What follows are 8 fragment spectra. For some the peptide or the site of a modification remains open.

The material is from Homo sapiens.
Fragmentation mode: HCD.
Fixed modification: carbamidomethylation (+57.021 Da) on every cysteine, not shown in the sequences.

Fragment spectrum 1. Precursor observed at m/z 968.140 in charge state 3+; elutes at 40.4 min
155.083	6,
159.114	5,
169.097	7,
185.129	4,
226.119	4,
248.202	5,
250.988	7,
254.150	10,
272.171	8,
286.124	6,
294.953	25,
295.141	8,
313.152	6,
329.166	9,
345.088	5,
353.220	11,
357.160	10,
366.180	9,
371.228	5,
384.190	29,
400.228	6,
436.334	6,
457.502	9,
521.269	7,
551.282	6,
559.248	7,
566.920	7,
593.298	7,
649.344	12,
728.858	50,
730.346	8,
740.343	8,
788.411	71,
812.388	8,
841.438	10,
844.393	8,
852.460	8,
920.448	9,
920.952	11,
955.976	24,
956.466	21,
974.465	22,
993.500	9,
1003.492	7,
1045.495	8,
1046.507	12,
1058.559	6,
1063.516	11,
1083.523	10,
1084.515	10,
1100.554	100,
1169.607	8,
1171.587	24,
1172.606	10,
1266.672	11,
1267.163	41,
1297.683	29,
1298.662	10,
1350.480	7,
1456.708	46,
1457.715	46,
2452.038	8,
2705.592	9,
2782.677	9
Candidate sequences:
1. TSQPTNYTVAPASQPGMAPSQPGAYQPR (0.90)
Fragment annotation:
mz,ion
272.171,y2+
400.228,y3+
788.411,y7+
1003.492,y9+
1100.554,y10+
1171.587,y11+
1456.708,y14+
728.858,y14++
920.448,y18++
955.976,y19++
1063.516,b10+
1083.523,y10-NH3+
974.465,b9-H2O+
1045.495,b10-H2O+
155.083,internal PG
169.097,internal AP
226.119,internal QP
286.124,internal PGM
295.141,internal SQP-H2O
313.152,internal SQP
357.160,internal PGMA
384.190,internal PASQ
920.952,y18++ isotope
1457.715,y14+ isotope

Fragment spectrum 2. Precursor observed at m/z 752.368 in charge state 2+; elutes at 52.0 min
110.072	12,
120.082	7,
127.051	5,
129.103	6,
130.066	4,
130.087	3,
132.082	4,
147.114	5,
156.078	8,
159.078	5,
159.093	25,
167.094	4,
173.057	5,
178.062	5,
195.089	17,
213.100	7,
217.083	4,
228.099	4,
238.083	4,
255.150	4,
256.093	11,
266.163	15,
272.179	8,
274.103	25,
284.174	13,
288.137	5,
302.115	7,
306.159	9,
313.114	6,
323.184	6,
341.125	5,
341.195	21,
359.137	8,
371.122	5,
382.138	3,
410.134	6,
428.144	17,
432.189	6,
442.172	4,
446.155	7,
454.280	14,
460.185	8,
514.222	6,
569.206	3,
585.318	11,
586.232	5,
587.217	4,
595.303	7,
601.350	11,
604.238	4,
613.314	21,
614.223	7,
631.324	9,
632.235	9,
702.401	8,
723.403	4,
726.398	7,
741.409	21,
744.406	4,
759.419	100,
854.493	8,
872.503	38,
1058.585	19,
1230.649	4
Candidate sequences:
1. GDTGDWIGTFLGHK (0.99)
Fragment annotation:
mz,ion
147.114,y1+
284.174,y2+
341.195,y3+
454.280,y4+
601.350,y5+
702.401,y6+
759.419,y7+
872.503,y8+
1058.585,y9+
173.057,b2+
274.103,b3+
446.155,b5+
632.235,b6+
129.103,y1-H2O+
130.087,y1-NH3+
266.163,y2-H2O+
323.184,y3-H2O+
741.409,y7-H2O+
854.493,y8-H2O+
256.093,b3-H2O+
313.114,b4-H2O+
428.144,b5-H2O+
614.223,b6-H2O+
604.238,a6+
159.078,internal TG
167.094,internal GH-CO
195.089,internal GH
217.083,internal DT
302.115,internal DW
359.137,internal GDW
460.185,internal TGDW
110.072,imm. H
120.082,imm. F
159.093,imm. W

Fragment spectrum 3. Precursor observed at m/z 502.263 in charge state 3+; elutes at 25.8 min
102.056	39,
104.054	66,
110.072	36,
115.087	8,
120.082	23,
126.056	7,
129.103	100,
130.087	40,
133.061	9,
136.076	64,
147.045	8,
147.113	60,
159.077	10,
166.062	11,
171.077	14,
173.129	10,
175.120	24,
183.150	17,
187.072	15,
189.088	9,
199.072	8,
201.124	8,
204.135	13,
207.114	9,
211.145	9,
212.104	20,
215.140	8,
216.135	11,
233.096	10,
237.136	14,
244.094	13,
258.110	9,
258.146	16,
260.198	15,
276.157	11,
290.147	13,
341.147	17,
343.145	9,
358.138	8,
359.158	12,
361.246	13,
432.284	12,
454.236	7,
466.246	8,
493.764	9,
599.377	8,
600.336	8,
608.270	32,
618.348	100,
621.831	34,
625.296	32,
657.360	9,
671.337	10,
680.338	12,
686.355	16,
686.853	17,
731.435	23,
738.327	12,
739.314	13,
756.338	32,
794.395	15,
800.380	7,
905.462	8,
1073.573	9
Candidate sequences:
1. ESSKPNMIDAATLK (0.99)
Fragment annotation:
mz,ion
147.113,y1+
260.198,y2+
361.246,y3+
432.284,y4+
618.348,y6+
731.435,y7+
1073.573,y10+
129.103,y1-H2O+
130.087,y1-NH3+
600.336,y6-H2O+
199.072,b2-H2O+
625.296,b6-H2O+
756.338,b7-H2O+
102.056,a1+
189.088,a2+
258.110,internal DAA
343.145,internal PNM
359.158,internal DAAT
104.054,imm. M

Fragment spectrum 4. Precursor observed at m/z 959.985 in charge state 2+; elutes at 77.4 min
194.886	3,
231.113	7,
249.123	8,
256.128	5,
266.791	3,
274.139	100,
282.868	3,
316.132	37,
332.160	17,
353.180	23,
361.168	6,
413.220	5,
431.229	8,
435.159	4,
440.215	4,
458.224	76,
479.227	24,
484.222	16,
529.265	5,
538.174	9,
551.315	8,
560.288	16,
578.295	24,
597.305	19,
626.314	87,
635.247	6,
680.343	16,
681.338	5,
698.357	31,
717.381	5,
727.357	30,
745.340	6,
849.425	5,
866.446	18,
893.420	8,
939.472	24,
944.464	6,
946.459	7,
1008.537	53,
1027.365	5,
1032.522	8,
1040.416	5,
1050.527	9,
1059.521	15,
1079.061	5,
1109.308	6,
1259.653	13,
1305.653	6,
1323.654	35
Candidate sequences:
1. FTFTVPAM[+15.9949]PALTPAPSPAS (0.98)
Fragment annotation:
mz,ion
274.139,y3+
361.168,y4+
458.224,y5+
529.265,y6+
626.314,y7+
727.357,y8+
1008.537,y11+
1323.654,y14+
249.123,b2+
256.128,y3-H2O+
440.215,y5-H2O+
1259.653,y14-CH4SO+
1305.653,y14-H2O+
231.113,b2-H2O+
479.227,b4-H2O+
578.295,b5-H2O+
893.420,b8-H2O+
316.132,internal PAM[+15.9949]
353.180,internal PAPS
484.222,internal PAM[+15.9949]PA
551.315,internal PALTPA
597.305,internal PAM[+15.9949]PAL

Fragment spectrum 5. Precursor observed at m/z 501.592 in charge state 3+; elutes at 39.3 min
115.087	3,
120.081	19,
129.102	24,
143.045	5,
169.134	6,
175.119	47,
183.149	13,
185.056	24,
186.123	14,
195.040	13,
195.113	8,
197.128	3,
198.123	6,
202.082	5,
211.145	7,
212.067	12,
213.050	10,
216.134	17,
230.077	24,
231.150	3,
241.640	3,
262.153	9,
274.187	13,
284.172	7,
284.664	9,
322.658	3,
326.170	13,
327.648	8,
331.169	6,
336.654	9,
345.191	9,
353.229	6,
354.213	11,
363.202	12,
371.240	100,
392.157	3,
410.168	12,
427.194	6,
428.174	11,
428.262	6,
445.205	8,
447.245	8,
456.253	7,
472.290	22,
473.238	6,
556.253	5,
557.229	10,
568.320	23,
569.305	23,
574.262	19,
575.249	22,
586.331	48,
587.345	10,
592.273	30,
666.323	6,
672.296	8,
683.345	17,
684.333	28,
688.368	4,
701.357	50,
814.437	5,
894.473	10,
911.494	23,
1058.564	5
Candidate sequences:
1. NN[+0.9840]SKFPLDNTPVR (0.65)
2. N[+0.9840]NSKFPLDNTPVR (0.35)
Same sequence; the site is what is uncertain.
Fragment annotation, assuming the first:
mz,ion
175.119,y1+
274.187,y2+
371.240,y3+
186.123,y3++
472.290,y4+
586.331,y5+
701.357,y6+
814.437,y7+
911.494,y8+
456.253,y8++
1058.564,y9+
230.077,b2+
445.205,b4+
592.273,b5+
353.229,y3-H2O+
354.213,y3-NH3+
568.320,y5-H2O+
569.305,y5-NH3+
284.664,y5-H2O++
683.345,y6-H2O+
684.333,y6-NH3+
894.473,y8-NH3+
447.245,y8-H2O++
212.067,b2-H2O+
213.050,b2-NH3+
427.194,b4-H2O+
428.174,b4-NH3+
574.262,b5-H2O+
575.249,b5-NH3+
672.296,b6-NH3+
336.654,b6-NH3++
202.082,a2+
169.134,internal PV-CO
183.149,internal PL-CO
197.128,internal PV
198.123,internal SK-H2O
211.145,internal PL
216.134,internal SK
326.170,internal PLD
345.191,internal SKF-H2O
363.202,internal SKF
473.238,internal FPLD
120.081,imm. F

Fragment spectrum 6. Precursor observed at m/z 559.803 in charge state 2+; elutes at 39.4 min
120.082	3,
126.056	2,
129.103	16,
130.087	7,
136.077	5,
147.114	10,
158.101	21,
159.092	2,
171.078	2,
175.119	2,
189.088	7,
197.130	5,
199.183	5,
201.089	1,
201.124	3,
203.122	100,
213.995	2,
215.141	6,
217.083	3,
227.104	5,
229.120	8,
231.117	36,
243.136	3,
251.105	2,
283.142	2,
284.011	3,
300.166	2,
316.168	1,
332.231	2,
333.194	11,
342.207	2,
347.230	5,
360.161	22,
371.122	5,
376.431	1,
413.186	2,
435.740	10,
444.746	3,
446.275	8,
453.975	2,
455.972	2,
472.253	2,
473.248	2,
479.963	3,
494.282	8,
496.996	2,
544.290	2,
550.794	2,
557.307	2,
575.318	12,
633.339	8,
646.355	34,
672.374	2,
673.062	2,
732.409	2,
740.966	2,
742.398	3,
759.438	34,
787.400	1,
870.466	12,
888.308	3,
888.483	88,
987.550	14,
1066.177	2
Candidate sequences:
1. MVELAENGKK (0.99)
Fragment annotation:
mz,ion
147.114,y1+
332.231,y3+
446.275,y4+
575.318,y5+
646.355,y6+
759.438,y7+
888.483,y8+
444.746,y8++
987.550,y9+
494.282,y9++
231.117,b2+
360.161,b3+
473.248,b4+
129.103,y1-H2O+
130.087,y1-NH3+
557.307,y5-H2O+
870.466,y8-H2O+
435.740,y8-H2O++
203.122,a2+
550.794,prec-H2O++
201.089,internal AE
201.124,internal VE-CO
215.141,internal EL-CO
229.120,internal VE
243.136,internal EL
300.166,internal NGK
342.207,internal VEL

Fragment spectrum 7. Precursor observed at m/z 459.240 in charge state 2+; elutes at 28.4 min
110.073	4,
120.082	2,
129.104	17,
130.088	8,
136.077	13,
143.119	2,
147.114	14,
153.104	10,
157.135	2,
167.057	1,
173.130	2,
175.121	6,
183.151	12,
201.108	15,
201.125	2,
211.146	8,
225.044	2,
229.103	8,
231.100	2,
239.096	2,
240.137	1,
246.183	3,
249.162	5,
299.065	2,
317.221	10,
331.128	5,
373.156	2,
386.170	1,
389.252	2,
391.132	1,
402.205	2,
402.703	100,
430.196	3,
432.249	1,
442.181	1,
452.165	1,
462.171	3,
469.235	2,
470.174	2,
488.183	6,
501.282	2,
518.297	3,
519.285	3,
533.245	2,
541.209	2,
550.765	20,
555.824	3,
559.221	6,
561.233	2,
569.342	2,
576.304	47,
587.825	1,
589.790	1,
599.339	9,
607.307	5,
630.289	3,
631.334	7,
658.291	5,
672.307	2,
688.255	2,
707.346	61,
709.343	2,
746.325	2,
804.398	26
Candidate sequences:
1. LPMGSDAVK (0.90)
Fragment annotation:
mz,ion
147.114,y1+
246.183,y2+
317.221,y3+
432.249,y4+
519.285,y5+
576.304,y6+
707.346,y7+
804.398,y8+
402.703,y8++
211.146,b2+
672.307,b7+
129.104,y1-H2O+
130.088,y1-NH3+
183.151,a2+
201.108,internal PM-CO
229.103,internal PM
331.128,internal GSDA
373.156,internal PMGS
391.132,internal MGSD
488.183,internal PMGSD
559.221,internal PMGSDA

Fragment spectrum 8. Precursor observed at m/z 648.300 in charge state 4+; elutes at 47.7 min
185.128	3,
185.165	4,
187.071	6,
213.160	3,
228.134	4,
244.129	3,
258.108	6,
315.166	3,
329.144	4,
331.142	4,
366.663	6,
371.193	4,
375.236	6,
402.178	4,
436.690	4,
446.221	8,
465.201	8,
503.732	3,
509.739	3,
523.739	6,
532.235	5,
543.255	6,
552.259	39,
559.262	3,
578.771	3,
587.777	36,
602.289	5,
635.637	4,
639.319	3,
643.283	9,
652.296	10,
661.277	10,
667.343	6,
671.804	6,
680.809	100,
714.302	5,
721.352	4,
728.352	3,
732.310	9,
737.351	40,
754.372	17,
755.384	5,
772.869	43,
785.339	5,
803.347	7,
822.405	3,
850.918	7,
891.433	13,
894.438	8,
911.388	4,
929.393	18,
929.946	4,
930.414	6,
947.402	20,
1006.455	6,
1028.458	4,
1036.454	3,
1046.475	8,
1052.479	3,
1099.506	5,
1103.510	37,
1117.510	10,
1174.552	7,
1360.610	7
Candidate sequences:
1. [+43.0058]-GSSAQEEASGVALGEAPDHSYESLR (0.99)
Fragment annotation:
mz,ion
375.236,y3+
667.343,y5+
754.372,y6+
891.433,y7+
446.221,y7++
1006.455,y8+
503.732,y8++
1103.510,y9+
552.259,y9++
1174.552,y10+
587.777,y10++
652.296,y11++
1360.610,y12+
680.809,y12++
737.351,y13++
772.869,y14++
822.405,y15++
850.918,y16++
894.438,y17++
929.946,y18++
244.129,y4-NH3++
543.255,y9-H2O++
578.771,y10-H2O++
671.804,y12-H2O++
728.352,y13-H2O++
185.128,internal AL
187.071,internal GE
228.134,internal GVA
258.108,internal QE
315.166,internal ASGV
329.144,internal AQE
371.193,internal ALGE